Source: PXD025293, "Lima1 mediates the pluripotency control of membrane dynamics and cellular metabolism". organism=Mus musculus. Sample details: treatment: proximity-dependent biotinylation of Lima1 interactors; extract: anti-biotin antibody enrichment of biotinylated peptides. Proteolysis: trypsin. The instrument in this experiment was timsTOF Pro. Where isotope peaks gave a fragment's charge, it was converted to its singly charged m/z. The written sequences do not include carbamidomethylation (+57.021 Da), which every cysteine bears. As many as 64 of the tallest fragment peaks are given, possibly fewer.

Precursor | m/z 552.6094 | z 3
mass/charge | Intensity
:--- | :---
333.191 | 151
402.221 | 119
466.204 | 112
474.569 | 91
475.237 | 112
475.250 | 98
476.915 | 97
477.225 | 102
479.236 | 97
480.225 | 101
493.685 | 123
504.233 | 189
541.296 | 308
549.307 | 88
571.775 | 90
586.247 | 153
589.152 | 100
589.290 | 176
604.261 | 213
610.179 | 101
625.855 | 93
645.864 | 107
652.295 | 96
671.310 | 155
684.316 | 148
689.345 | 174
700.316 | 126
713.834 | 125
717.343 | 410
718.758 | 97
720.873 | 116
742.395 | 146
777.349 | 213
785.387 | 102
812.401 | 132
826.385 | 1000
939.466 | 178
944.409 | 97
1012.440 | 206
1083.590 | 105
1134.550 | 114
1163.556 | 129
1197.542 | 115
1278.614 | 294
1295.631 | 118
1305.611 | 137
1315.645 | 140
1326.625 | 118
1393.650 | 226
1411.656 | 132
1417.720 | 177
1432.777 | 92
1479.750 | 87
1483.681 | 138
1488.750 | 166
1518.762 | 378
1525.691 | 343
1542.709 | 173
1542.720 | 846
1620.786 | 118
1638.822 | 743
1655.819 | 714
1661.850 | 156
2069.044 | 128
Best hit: INNHTHIWGSYWK, 90%
Mass error: +3.6 ppm
Bond coverage: 5 of 12
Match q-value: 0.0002
From protein: Pre-mRNA-splicing factor SLU7 (Slu7, Q8BHJ9)
Protein's organism: Mus musculus
Precursor neutral mass: 1654.806 Da
Identified fragments: 333.19 -> y2; 479.24 -> b4; 571.78 -> b10-H2O(2+); 589.29 -> y9(2+); 689.35 -> a6; 700.32 -> b6-NH3; 717.34 -> b6; 826.39 -> y6; 939.47 -> y7; 1305.61 -> b11-H2O; 1411.66 -> y11-NH3; 1525.69 -> y12-NH3; 1542.72 -> y12